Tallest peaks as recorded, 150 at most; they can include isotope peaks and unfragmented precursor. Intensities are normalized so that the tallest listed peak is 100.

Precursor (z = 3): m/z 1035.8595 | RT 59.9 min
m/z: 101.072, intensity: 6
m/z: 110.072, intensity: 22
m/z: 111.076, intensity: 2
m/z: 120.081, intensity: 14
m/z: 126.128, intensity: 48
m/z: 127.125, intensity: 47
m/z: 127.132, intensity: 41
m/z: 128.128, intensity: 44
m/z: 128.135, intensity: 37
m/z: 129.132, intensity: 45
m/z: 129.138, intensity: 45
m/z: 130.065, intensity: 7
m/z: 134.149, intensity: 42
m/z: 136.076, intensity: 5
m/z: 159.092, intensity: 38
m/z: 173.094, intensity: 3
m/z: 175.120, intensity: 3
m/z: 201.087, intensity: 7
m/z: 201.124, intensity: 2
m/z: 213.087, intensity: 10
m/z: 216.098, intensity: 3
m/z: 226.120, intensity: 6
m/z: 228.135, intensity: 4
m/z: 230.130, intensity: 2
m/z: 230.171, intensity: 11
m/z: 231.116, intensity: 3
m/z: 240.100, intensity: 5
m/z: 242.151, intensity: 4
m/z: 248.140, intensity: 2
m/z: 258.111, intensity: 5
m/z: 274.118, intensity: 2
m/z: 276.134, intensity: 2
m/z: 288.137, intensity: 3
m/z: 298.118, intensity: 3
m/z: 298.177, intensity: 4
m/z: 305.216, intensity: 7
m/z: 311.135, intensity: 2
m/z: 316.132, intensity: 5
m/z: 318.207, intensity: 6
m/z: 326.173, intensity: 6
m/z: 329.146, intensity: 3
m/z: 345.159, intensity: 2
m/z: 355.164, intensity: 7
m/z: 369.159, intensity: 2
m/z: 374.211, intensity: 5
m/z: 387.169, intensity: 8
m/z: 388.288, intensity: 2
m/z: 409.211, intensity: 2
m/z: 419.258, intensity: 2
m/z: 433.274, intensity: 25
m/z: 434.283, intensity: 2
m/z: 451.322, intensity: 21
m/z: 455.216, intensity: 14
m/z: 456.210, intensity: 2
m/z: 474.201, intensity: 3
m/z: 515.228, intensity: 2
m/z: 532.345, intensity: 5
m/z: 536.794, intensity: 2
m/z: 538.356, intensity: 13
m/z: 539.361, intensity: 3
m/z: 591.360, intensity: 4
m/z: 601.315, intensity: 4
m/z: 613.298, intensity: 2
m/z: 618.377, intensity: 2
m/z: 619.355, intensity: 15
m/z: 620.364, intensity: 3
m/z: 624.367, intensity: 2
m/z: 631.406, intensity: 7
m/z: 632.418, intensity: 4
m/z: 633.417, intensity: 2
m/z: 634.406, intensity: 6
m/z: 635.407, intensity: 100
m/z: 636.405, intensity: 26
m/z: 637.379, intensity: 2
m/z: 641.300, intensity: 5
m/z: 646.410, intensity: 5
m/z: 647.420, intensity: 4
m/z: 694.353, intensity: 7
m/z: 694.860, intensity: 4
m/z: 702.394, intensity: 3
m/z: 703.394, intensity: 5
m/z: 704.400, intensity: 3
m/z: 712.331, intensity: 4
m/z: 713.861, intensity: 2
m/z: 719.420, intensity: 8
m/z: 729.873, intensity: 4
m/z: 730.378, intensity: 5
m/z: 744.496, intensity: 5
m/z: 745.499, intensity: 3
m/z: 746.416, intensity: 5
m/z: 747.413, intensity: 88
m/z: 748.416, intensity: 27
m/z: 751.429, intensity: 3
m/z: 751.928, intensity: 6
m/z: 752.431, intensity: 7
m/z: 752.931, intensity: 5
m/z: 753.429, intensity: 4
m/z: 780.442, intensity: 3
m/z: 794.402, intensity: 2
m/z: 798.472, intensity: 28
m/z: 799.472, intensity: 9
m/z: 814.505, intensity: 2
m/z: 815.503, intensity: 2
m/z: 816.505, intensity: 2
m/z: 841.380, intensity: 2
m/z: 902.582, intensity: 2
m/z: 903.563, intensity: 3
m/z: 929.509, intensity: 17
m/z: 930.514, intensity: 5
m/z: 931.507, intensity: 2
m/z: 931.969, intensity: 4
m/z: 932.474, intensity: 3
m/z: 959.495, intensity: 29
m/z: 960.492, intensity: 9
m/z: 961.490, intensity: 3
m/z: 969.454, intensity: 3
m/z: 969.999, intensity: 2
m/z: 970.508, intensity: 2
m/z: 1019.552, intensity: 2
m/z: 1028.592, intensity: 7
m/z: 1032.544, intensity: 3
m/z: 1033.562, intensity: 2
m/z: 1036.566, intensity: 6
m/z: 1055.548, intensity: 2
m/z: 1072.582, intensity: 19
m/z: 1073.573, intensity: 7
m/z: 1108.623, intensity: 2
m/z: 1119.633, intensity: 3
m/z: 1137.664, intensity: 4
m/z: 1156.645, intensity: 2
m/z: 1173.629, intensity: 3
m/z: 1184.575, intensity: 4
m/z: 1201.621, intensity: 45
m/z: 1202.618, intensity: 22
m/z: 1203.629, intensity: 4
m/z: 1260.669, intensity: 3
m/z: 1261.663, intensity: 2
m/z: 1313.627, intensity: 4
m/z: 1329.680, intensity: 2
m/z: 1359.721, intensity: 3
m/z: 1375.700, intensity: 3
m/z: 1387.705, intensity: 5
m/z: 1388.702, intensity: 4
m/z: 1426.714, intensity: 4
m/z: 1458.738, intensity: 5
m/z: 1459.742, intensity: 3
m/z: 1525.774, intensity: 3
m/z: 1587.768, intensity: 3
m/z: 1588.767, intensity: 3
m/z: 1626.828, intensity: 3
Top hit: [TMTpro]-QWQPDIEWAEQFSGAVMYPSK[TMTpro]
P(correct): 0.99
Lower-ranked matches: n/a
PTMs: a TMTpro tag on the N-terminus and a TMTpro tag on K21 | Precursor mass error: +0.1 ppm | Intensity explained: 77% | Cleavages seen: 14 of 20 | Protein: NADH dehydrogenase [ubiquinone] iron-sulfur protein 2, mitochondrial (Ndufs2, Q91WD5) | Protein's organism: Mus musculus | Observed mass: 3104.557 Da
Explained peaks: y3 at 635.407, b3 at 747.413, reporter ion at 126.128, reporter ion at 127.125, reporter ion at 129.138, reporter ion at 129.132, b7 at 1201.621, reporter ion at 128.128, reporter ion at 134.149, reporter ion at 127.132, imm. W at 159.092, reporter ion at 128.135, b5 at 959.495, y4 at 798.472, b3+i at 748.416, y3+i at 636.405, b1 at 433.274, b7+i at 1202.618, y1 at 451.322, b6 at 1072.582, y5 at 929.509, b2 at 619.355, imm. F at 120.081, internal-PDIE at 455.216, y2 at 538.356, internal-PD at 213.087, b5+i at 960.492, y4+i at 799.472, internal-EWA at 387.169, a3 at 719.420, intact tag at 305.216, internal-AE at 201.087, y3^2 at 318.207, internal-PDI at 326.173, imm. Q at 101.072, internal-QP at 226.120, internal-EQ-H2O at 240.100, b9 at 1458.738, b8 at 1387.705, imm. Y at 136.076, internal-EQ at 258.111, y5+i at 930.514, internal-EW at 316.132, internal-PDIEW at 641.300, b7+2i at 1203.629, internal-PDIEWA at 712.331, internal-GAV at 228.135, b8+i at 1388.702, a2 at 591.360, internal-AEQ at 329.146, internal-SGA at 216.098, b5+2i at 961.490, b9+i at 1459.742, y2+i at 539.361, internal-VM at 231.116, internal-EW-CO at 288.137, a7 at 1173.629, internal-EW-H2O at 298.118, internal-AE-CO at 173.094, internal-QF-CO at 248.140, internal-QF at 276.134, internal-EWA-H2O at 369.159, internal-WAEQ at 515.228, internal-AEQ-H2O at 311.135, y8 at 1156.645, b6-NH3 at 1055.548, y3-NH3 at 618.377

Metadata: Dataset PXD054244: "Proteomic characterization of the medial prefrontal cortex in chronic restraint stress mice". organism=Mus musculus. Sample details: material: medial prefrontal cortex. The proteins underwent trypsin digestion. Mass spectrometer: Orbitrap Fusion Lumos.